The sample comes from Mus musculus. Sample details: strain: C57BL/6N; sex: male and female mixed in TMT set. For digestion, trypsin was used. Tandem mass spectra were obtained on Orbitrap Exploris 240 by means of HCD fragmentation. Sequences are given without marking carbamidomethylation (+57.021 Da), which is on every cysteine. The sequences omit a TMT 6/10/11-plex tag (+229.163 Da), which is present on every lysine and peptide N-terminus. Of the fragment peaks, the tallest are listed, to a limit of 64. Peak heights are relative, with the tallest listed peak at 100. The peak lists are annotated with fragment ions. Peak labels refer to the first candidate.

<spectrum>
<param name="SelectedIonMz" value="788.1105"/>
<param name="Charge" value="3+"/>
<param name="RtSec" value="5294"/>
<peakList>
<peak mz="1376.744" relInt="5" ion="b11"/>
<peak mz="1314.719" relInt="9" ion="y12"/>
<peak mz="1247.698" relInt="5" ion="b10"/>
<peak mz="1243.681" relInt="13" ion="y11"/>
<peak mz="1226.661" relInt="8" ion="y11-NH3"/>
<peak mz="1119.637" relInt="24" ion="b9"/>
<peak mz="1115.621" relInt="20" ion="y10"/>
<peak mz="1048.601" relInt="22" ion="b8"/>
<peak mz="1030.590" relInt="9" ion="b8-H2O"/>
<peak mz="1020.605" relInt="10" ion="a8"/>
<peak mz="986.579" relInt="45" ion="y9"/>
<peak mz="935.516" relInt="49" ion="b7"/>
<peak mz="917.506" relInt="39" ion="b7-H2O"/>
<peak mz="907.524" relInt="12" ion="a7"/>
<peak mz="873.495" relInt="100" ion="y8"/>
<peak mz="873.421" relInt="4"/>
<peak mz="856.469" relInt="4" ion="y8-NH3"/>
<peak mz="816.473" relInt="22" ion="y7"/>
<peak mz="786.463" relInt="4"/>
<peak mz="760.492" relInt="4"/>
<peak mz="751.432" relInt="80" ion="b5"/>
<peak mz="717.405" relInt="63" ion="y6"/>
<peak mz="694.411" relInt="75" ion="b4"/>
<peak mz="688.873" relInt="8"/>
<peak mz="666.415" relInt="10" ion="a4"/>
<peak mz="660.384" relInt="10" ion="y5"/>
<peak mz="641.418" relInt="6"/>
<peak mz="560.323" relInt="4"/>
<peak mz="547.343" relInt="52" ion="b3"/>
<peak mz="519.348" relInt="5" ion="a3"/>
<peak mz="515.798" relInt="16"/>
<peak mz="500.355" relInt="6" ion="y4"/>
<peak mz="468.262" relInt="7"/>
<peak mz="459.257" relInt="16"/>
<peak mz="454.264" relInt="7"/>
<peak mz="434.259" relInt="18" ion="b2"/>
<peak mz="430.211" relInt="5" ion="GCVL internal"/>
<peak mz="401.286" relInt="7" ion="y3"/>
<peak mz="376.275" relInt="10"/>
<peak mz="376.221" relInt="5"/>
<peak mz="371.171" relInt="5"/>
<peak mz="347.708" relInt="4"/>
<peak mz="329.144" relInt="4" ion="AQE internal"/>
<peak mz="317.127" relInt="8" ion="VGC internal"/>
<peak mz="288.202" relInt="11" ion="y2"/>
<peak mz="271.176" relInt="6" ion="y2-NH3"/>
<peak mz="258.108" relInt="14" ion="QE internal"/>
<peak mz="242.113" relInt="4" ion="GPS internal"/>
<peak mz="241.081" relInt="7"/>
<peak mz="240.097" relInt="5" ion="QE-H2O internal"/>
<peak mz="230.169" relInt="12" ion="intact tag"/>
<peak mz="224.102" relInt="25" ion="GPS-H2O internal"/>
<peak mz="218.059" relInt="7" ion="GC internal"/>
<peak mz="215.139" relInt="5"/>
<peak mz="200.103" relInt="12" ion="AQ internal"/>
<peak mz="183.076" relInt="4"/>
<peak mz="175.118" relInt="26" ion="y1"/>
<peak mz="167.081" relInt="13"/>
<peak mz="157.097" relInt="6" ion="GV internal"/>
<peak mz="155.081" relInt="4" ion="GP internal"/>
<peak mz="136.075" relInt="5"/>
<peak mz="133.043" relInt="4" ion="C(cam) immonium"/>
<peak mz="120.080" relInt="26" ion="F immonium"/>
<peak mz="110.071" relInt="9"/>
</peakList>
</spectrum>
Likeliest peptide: GFLFGPSLAQELGVGCVLIR, firm
Modifications: only the fixed ones | Mass error: +0.6 ppm | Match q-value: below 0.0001 | From protein: Adenine phosphoribosyltransferase (Aprt, P08030) | Organism: Mus musculus | Observed mass: 2361.310 Da